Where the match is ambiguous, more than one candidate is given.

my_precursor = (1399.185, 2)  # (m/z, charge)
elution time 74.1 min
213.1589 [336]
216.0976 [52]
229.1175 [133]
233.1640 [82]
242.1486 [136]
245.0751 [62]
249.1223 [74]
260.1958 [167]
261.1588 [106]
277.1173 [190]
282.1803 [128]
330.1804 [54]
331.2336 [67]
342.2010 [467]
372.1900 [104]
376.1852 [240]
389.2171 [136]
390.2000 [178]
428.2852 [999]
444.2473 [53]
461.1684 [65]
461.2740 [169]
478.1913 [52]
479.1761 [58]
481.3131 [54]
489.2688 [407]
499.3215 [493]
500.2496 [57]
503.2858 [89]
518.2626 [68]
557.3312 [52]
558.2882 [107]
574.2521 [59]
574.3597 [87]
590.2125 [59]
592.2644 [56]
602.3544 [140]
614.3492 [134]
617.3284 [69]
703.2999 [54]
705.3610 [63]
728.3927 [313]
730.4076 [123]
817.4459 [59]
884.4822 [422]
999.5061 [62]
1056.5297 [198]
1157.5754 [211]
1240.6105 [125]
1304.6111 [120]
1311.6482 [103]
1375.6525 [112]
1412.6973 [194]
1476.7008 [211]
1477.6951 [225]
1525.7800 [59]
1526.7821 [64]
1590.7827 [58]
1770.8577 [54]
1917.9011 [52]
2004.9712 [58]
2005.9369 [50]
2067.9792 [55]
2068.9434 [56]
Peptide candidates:
1. IVEFLQSFDEITAM[+15.9949]TGDGVNDAPALK 99%
PTMs: oxidation on M14
Theoretical neutral mass: 2796.3528 Da
Explained intensity: 86%
Backbone bonds with an ion: 19 of 25
Matched peaks:
y2: 260.1958
y3: 331.2336
y4: 428.2852
y5: 499.3215
y6: 614.3492
y7: 728.3927
y9: 884.4822
y10: 999.5061
y11: 1056.5297
y12: 1157.5754
y13: 1304.6111
y14: 1375.6525
y15: 1476.7008
b2: 213.1589
b3: 342.2010
b4: 489.2688
b5: 602.3544
b6: 730.4076
b7: 817.4459
y13-CH4SO: 1240.6105
y14-CH4SO: 1311.6482
y15-CH4SO: 1412.6973
y16-CH4SO: 1525.7800
a4: 461.2740
a5: 574.3597
int QS: 216.0976
int VE: 229.1175
int FL-CO: 233.1640
int LQ: 242.1486
int DE: 245.0751
int EF-CO: 249.1223
int FL: 261.1588
int EF: 277.1173
int PAL: 282.1803
int EFL-H2O: 372.1900
int VEF: 376.1852
int FLQ: 389.2171
int EFL: 390.2000
int QSFD: 478.1913
int SFDE: 479.1761
int EFLQ: 518.2626
y15 iso1: 1477.6951
y16-CH4SO iso1: 1526.7821

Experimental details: This sample is of Sus scrofa domesticus origin. The study asks whether oxygen availability controls OXPHOS enzyme assembly and activity in subsarcolemmal and interfibrillar cardiac mitochondria. Piglets were ventilated under normobaric (control) or hyperbaric hyperoxic (HBO) conditions for 240 min. This dataset is a full tissue proteome of heart tissue, split into a Triton-insoluble myofilament pellet and a soluble supernatant, used to check for general tissue remodeling. The protease here was trypsin. Instrument: Q Exactive, HCD.